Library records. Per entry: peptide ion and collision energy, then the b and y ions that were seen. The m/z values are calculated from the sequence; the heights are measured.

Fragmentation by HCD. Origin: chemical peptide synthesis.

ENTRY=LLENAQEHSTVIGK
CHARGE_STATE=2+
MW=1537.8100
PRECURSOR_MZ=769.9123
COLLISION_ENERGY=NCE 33
    [147.113,18] <y1>
    [204.134,100] <y2>
    [227.175,50] <b2>
    [317.218,49] <y3>
    [356.218,10] <b3>
    [371.216,1] <y7++>
    [416.287,10] <y4>
    [470.261,4] <b4>
    [499.767,2] <y9++>
    [511.749,1] <b9++>
    [517.334,8] <y5>
    [535.285,7] <y10++>
    [541.298,9] <b5>
    [562.273,3] <b10++>
    [592.307,18] <y11++>
    [604.366,17] <y6>
    [611.807,1] <b11++>
    [656.828,25] <y12++>
    [669.357,2] <b6>
    [713.370,15] <y13++>
    [741.425,22] <y7>
    [798.399,3] <b7>
    [870.468,16] <y8>
    [935.458,6] <b8>
    [998.527,14] <y9>
    [1022.490,4] <b9>
    [1069.564,12] <y10>
    [1123.538,6] <b10>
    [1183.607,15] <y11>
    [1222.606,13] <b11>
    [1312.649,16] <y12>
    [1335.690,9] <b12>
    [1392.712,2] <b13>
    [1425.733,1] <y13>
//

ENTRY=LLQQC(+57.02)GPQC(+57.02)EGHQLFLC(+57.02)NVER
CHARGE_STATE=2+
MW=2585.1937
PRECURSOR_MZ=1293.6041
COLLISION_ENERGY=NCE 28
    [175.119,80] <y1>
    [227.175,12] <b2>
    [304.162,29] <y2>
    [355.234,27] <b3>
    [403.230,20] <y3>
    [483.293,16] <b4>
    [517.273,36] <y4>
    [643.323,25] <b5>
    [677.304,81] <y5>
    [700.345,14] <b6>
    [790.388,75] <y6>
    [925.456,18] <b8>
    [937.456,100] <y7>
    [943.935,19] <y15++>
    [972.446,42] <y16++>
    [1050.540,73] <y8>
    [1052.462,54] <y17++>
    [1085.487,8] <b9>
    [1116.491,37] <y18++>
    [1178.599,71] <y9>
    [1180.520,46] <y19++>
    [1214.529,20] <b10>
    [1237.062,23] <y20++>
    [1271.551,12] <b11>
    [1315.658,30] <y10>
    [1372.679,60] <y11>
    [1408.610,40] <b12>
    [1501.722,22] <y12>
    [1536.668,33] <b13>
    [1649.752,33] <b14>
    [1661.752,19] <y13>
    [1796.821,19] <b15>
    [1886.864,15] <y15>
    [1909.905,6] <b16>
    [1943.885,14] <y16>
//

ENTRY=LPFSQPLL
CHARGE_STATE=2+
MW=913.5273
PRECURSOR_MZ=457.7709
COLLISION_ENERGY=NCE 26
    [132.102,33] <y1>
    [211.144,9] <b2>
    [245.186,11] <y2>
    [342.239,7] <y3>
    [573.303,100] <b5>
    [670.356,13] <b6>
    [783.440,24] <b7>
//

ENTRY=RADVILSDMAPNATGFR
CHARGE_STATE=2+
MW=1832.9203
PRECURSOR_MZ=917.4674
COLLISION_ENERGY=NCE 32
    [175.119,34] <y1>
    [228.146,10] <b2>
    [322.187,4] <y2>
    [343.172,100] <b3>
    [379.209,7] <y3>
    [417.217,3] <y8++>
    [442.241,12] <b4>
    [480.257,4] <y4>
    [551.294,4] <y5>
    [555.325,11] <b5>
    [668.409,11] <b6>
    [677.843,3] <b13++>
    [755.441,5] <b7>
    [762.389,18] <y7>
    [833.426,6] <y8>
    [870.468,99] <b8>
    [964.467,96] <y9>
    [1001.508,11] <b9>
    [1072.546,40] <b10>
    [1079.494,8] <y10>
    [1166.526,17] <y11>
    [1279.610,15] <y12>
    [1283.641,5] <b12>
    [1354.678,6] <b13>
    [1392.694,15] <y13>
    [1455.726,3] <b14>
    [1491.762,41] <y14>
    [1512.748,5] <b15>
    [1606.789,9] <y15>
    [1659.816,6] <b16>
    [1677.827,13] <y16>
//

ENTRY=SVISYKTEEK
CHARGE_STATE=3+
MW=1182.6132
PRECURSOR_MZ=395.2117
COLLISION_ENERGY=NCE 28
    [147.113,28] <y1>
    [187.108,43] <b2>
    [276.155,23] <y2>
    [300.192,2] <b3>
    [317.674,3] <y5++>
    [399.206,20] <y6++>
    [405.198,5] <y3>
    [442.722,93] <y7++>
    [499.264,100] <y8++>
    [506.246,41] <y4>
    [548.798,5] <y9++>
    [634.341,47] <y5>
    [797.404,48] <y6>
    [884.436,98] <y7>
//

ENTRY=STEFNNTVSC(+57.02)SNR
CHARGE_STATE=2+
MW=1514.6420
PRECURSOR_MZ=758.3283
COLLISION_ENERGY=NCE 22
    [175.119,4] <y1>
    [189.087,6] <b2>
    [289.162,5] <y2>
    [318.130,18] <b3>
    [376.194,14] <y3>
    [465.198,12] <b4>
    [526.233,1] <y9++>
    [536.225,18] <y4>
    [579.241,9] <b5>
    [599.767,17] <y10++>
    [623.257,100] <y5>
    [664.288,26] <y11++>
    [693.284,9] <b6>
    [714.812,2] <y12++>
    [722.325,40] <y6>
    [794.332,10] <b7>
    [823.373,29] <y7>
    [893.400,14] <b8>
    [937.416,29] <y8>
    [980.432,4] <b9>
    [1051.458,30] <y9>
    [1140.463,2] <b10>
    [1198.527,20] <y10>
    [1327.570,4] <y11>
//

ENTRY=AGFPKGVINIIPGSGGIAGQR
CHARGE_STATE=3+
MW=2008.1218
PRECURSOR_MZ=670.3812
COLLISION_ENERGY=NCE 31
    [129.066,1] <b2>
    [175.119,2] <y1>
    [276.134,2] <b3>
    [360.199,2] <y3>
    [373.187,1] <b4>
    [385.732,1] <b8++>
    [431.236,4] <y4>
    [442.753,8] <b9++>
    [450.238,36] <y10++>
    [499.295,2] <b10++>
    [506.780,2] <y11++>
    [544.320,1] <y5>
    [558.303,1] <b6>
    [601.342,3] <y6>
    [657.372,4] <b7>
    [658.363,6] <y7>
    [745.395,6] <y8>
    [770.456,7] <b8>
    [802.417,10] <y9>
    [884.499,35] <b9>
    [899.469,100] <y10>
    [997.583,21] <b10>
    [1012.553,2] <y11>
    [1110.667,6] <b11>
//

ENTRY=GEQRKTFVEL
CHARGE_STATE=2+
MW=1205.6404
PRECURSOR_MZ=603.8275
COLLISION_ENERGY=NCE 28
    [132.102,10] <y1>
    [187.071,14] <b2>
    [261.145,16] <y2>
    [315.130,3] <b3>
    [350.690,4] <b6++>
    [360.213,7] <y3>
    [424.225,20] <b7++>
    [471.231,13] <b4>
    [473.759,60] <b8++>
    [507.281,5] <y4>
    [510.795,40] <y8++>
    [538.280,100] <b9++>
    [575.317,2] <y9++>
    [599.326,19] <b5>
    [608.329,1] <y5>
    [700.374,21] <b6>
    [736.424,3] <y6>
    [847.442,33] <b7>
    [892.525,3] <y7>
    [946.510,62] <b8>
    [1020.584,4] <y8>
    [1075.553,9] <b9>
//

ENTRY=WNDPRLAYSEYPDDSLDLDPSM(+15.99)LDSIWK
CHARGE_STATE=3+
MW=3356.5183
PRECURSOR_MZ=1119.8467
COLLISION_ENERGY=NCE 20
    [147.113,8] <y1>
    [301.130,5] <b2>
    [333.192,15] <y2>
    [416.156,27] <b3>
    [533.308,7] <y4>
    [546.773,29] <y9++>
    [604.287,6] <y10++>
    [616.788,7] <b10++>
    [648.335,6] <y5>
    [660.829,4] <y11++>
    [698.320,21] <b11++>
    [746.846,4] <b12++>
    [761.419,5] <y6>
    [804.360,4] <b13++>
    [818.400,3] <y14++>
    [861.873,7] <b14++>
    [905.389,9] <b15++>
    [961.931,11] <b16++>
    [981.954,34] <y17++>
    [995.487,5] <y8>
    [1016.495,11] <b8>
    [1019.445,22] <b17++>
    [1063.485,12] <y18++>
    [1075.987,21] <b18++>
    [1092.539,100] <y9>
    [1103.527,8] <b9>
    [1133.500,43] <b19++>
    [1182.027,4] <b20++>
    [1207.566,42] <y10>
    [1232.569,12] <b10>
    [1320.650,15] <y11>
    [1395.633,36] <b11>
    [1435.677,24] <y12>
    [1635.793,4] <y14>
//